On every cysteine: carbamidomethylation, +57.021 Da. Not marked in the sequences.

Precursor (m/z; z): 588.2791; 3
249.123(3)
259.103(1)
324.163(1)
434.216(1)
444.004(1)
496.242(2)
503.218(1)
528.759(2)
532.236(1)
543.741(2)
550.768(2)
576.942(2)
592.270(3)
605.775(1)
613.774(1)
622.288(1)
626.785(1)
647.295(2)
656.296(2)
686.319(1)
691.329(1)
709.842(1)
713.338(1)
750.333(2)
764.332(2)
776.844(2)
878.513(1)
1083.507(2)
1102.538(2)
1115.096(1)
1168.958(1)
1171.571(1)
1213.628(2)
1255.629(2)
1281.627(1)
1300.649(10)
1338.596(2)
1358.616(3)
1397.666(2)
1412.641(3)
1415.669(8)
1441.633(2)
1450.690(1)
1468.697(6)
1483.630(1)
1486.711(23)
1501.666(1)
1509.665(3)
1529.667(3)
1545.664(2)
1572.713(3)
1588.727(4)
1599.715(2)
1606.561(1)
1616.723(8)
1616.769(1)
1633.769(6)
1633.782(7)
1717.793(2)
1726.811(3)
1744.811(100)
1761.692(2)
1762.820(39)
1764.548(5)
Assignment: EFADSLGIPFLETSAK + a potassium ion in place of a proton (+37.956 Da) (site open)
Probability correct: 90%
Runners-up: none
Neutral mass: 1761.815 Da
Explained peaks:
| m/z | ion |
|---|---|
| 686.32 | y(6) |
| 550.77 | y(10)++ |
| 1213.63 | y(11) |
| 1300.65 | y(12) |
| 1415.67 | y(13) |
| 1486.71 | y(14) |
| 496.24 | y(14)+++ |
| 1633.78 | y(15) |
| 1545.66 | b(14) |
| 1616.72 | b(15) |
| 1083.51 | y(10)-NH3 |
| 1397.67 | y(13)-H2O |
| 1468.70 | y(14)-H2O |
| 1616.77 | y(15)-NH3 |
| 259.10 | b(2)-H2O |
| 249.12 | a(2) |
| 1588.73 | a(15) |
| 1762.82 | prec |

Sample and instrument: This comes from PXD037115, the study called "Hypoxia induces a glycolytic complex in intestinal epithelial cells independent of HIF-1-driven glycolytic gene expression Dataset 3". Source species: Homo sapiens. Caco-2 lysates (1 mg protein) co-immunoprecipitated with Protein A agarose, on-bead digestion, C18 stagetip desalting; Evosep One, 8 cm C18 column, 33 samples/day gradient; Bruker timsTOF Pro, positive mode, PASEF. The sample: strain: Caco-2; material: cells. Digest: trypsin. Fragments with a clear isotope pattern were recalculated as singly charged ions.